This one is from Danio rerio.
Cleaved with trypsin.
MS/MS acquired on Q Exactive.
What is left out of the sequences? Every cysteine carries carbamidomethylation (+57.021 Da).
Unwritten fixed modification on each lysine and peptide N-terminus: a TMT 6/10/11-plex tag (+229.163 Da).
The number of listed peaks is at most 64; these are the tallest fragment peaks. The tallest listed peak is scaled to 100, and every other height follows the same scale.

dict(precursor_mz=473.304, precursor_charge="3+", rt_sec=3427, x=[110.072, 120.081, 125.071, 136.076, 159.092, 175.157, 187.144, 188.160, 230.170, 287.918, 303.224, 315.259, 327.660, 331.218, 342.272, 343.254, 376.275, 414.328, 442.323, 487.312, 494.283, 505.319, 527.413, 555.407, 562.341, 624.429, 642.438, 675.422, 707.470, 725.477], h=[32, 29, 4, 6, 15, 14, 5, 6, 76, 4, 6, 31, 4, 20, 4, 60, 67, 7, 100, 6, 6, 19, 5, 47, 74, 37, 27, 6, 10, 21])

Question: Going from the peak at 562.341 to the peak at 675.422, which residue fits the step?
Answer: Gap: 113.081 | Match: leucine or isoleucine (L/I) | Residue mass: 113.084

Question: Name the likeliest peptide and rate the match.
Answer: IVLSTLGEK
Confidence in the match: firm

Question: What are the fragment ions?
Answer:
| m/z | ion |
|---|---|
| 230.170 | intact tag |
| 315.259 | a(1) |
| 343.254 | b(1) |
| 376.275 | y(1) |
| 414.328 | a(2) |
| 442.323 | b(2) |
| 487.312 | y(2)-H2O |
| 505.319 | y(2) |
| 527.413 | a(3) |
| 555.407 | b(3) |
| 562.341 | y(3) |
| 624.429 | b(4)-H2O |
| 642.438 | b(4) |
| 675.422 | y(4) |
| 725.477 | b(5)-H2O |